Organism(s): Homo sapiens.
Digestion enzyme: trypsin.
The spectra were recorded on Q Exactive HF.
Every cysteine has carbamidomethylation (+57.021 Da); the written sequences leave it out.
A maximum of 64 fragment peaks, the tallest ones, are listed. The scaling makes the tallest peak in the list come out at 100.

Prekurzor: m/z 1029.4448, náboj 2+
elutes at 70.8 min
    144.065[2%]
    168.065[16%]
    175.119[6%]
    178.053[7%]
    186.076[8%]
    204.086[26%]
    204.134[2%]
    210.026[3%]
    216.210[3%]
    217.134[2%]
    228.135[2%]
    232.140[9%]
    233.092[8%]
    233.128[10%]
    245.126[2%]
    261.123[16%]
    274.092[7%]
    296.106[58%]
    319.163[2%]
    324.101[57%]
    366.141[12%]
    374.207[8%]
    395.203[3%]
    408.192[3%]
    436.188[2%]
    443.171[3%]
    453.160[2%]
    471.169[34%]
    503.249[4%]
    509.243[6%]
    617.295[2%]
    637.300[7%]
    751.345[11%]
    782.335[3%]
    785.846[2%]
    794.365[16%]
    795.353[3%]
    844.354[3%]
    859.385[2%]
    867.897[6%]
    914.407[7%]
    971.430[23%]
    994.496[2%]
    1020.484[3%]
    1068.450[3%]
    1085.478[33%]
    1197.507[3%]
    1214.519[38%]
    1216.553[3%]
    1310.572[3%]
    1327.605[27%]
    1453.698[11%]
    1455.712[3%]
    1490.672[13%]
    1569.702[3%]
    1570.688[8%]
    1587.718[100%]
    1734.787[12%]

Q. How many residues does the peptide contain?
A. A total of 16 residues.

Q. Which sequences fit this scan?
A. CYFPYLENGYNQNYGR
Assignment confidence: 0.99

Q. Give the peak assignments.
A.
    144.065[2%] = unassigned
    168.065[16%] = unassigned
    175.119[6%] = y1
    178.053[7%] = unassigned
    186.076[8%] = unassigned
    204.086[26%] = unassigned
    204.134[2%] = unassigned
    210.026[3%] = unassigned
    216.210[3%] = unassigned
    217.134[2%] = int FP-CO
    228.135[2%] = unassigned
    232.140[9%] = y2
    233.092[8%] = unassigned
    233.128[10%] = int PY-CO
    245.126[2%] = int FP
    261.123[16%] = int PY
    274.092[7%] = unassigned
    296.106[58%] = a2
    319.163[2%] = unassigned
    324.101[57%] = b2
    366.141[12%] = unassigned
    374.207[8%] = int PYL
    395.203[3%] = y3
    408.192[3%] = int YFP
    436.188[2%] = unassigned
    443.171[3%] = a3
    453.160[2%] = b3-H2O
    471.169[34%] = b3
    503.249[4%] = int PYLE
    509.243[6%] = y4
    617.295[2%] = int PYLEN
    637.300[7%] = y5
    751.345[11%] = y6
    782.335[3%] = unassigned
    785.846[2%] = y13-NH3²⁺
    794.365[16%] = y13²⁺
    795.353[3%] = unassigned
    844.354[3%] = unassigned
    859.385[2%] = y14-NH3²⁺
    867.897[6%] = y14²⁺
    914.407[7%] = y7
    971.430[23%] = y8
    994.496[2%] = unassigned
    1020.484[3%] = unassigned
    1068.450[3%] = y9-NH3
    1085.478[33%] = y9
    1197.507[3%] = y10-NH3
    1214.519[38%] = y10
    1216.553[3%] = unassigned
    1310.572[3%] = y11-NH3
    1327.605[27%] = y11
    1453.698[11%] = unassigned
    1455.712[3%] = unassigned
    1490.672[13%] = y12
    1569.702[3%] = y13-H2O
    1570.688[8%] = y13-NH3
    1587.718[100%] = y13
    1734.787[12%] = y14

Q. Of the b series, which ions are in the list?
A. b2 and b3.

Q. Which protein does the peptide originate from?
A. Complement factor H-related protein 3 (CFHR3, Q02985), residues 87 to 102; it is shared, with other genes numbering 1.